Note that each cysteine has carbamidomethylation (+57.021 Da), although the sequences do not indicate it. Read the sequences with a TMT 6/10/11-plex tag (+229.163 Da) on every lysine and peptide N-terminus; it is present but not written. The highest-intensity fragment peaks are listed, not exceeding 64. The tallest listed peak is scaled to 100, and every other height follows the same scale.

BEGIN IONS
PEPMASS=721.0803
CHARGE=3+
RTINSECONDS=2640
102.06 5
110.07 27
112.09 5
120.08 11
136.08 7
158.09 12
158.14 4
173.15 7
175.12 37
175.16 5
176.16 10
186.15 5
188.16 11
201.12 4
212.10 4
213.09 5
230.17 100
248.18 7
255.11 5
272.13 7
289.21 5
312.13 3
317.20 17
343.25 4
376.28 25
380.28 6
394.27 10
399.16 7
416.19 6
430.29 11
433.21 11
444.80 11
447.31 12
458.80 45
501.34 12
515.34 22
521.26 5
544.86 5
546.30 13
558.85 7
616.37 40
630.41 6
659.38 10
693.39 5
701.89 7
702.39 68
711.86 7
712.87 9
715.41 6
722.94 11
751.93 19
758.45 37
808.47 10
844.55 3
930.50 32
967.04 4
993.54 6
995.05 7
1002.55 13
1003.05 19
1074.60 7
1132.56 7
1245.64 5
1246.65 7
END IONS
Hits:
#1 SLKEISDGDVIISGNR (very high)
Mods: only the fixed ones
Elemental formula: C87[13C]8H163N23[15N]2O31
Bond coverage: 12 of 15
From protein: Epidermal growth factor receptor (Egfr, Q01279)
Protein's organism: Mus musculus
Precursor neutral mass: 2160.219 Da
Order not fixed by the main ion series: G8-D9, S13-N15
Assignments: y1 (175.12) | y4 (433.21) | y5 (546.30) | y6 (659.38) | y7 (758.45) | y9 (930.50) | y11 (1132.56) | y12 (1245.64) | b1 (317.20) | b2 (430.29) | b3++ (394.27) | b4++ (458.80) | b5++ (515.34) | b6++ (558.85) | b7++ (616.37) | b9++ (702.39) | b10++ (751.93) | b11++ (808.47) | y1-NH3 (158.09) | y2-NH3 (272.13) | y4-NH3 (416.19) | b9-H2O++ (693.39) | a1 (289.21) | parent-NH3+++ (715.41) | int. IS (201.12) | imm(E) (102.06) | imm(R-NH3) (112.09) | cleaved tag (230.17) | y12 13C (1246.65)

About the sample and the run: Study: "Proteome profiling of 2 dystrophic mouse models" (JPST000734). Sample: Mus musculus. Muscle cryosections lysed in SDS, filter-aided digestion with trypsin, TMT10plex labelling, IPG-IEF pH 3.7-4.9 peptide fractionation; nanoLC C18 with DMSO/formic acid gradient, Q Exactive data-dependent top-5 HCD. The protein sample was treated with trypsin for digestion. Mass spectrometer Q Exactive, fragmentation HCD.